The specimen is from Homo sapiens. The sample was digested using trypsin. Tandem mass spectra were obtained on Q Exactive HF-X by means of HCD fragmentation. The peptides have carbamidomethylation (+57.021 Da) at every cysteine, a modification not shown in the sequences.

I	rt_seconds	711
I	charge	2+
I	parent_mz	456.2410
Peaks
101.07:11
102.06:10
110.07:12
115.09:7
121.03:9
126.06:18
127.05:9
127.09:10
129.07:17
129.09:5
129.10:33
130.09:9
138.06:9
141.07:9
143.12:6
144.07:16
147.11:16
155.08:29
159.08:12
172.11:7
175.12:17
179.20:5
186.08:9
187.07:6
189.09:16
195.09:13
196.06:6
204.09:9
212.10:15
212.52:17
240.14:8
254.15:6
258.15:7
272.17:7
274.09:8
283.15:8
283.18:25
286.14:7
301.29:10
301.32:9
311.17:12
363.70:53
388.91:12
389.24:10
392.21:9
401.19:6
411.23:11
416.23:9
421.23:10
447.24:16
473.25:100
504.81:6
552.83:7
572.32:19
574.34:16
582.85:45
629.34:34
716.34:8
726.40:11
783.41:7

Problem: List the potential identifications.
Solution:
  GAGPGVGGPSR (confident, 99%)

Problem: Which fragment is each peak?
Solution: a2 (101.07), b2 (129.07), y1 (175.12), int. GPG (212.10), int. PGV (254.15), b4 (283.15), int. GPGV (311.17), y8(2+) (363.70), y9(2+) (392.21), y4 (416.23), b6-H2O (421.23), p-H2O(2+) (447.24), y5 (473.25), y6 (572.32), y7 (629.34), y8 (726.40), y9 (783.41)